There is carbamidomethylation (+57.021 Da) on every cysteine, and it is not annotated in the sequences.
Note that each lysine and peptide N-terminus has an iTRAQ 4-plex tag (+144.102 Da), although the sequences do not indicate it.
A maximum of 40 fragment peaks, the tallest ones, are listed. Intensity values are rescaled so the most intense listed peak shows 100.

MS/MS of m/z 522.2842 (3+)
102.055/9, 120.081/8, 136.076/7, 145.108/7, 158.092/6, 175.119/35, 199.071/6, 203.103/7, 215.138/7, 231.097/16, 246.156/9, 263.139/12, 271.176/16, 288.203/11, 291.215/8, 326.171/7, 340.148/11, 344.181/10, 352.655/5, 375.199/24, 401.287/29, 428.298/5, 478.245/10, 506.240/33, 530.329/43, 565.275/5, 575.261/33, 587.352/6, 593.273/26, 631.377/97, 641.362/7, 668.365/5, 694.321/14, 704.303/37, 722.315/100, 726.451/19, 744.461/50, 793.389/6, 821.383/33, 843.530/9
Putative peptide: TEMSEVLTEILR
Assignment confidence: confident, 99%
Next best: none
Mods: only the fixed ones; Chemical formula: C64[13C]3H117N16[15N]O23S; Precursor error: +0.5 ppm; Intensity explained: 90%; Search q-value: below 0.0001; Organism: Mus musculus; Observed mass: 1563.831 Da; Residues whose order the peaks leave open: none
Explained peaks: y(1) (175.119) | y(2) (288.203) | y(3) (401.287) | y(4) (530.329) | y(5) (631.377) | y(6) (744.461) | y(7) (843.530) | b(1) (246.156) | b(2) (375.199) | b(3) (506.240) | b(4) (593.273) | b(5) (722.315) | b(6) (821.383) | y(1)-NH3 (158.092) | y(2)-NH3 (271.176) | y(6)-H2O (726.451) | b(4)-H2O (575.261) | b(5)-H2O (704.303) | a(3) (478.245) | a(4) (565.275) | a(5) (694.321) | a(6) (793.389) | internal TE-CO (203.103) | internal LT (215.138) | internal TE (231.097) | internal LTE-H2O (326.171) | internal LTE (344.181) | imm E (102.055) | intact tag (145.108)

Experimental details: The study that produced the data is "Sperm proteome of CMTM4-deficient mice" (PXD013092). The sample was obtained from Mus musculus. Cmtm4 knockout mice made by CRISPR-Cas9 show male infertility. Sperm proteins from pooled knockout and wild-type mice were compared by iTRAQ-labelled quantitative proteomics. Experimental condition: material: sperm; itraq mix: Cmtm4 knockout and wild type. Peptides were produced with trypsin as the protease. The instrument was Q Exactive.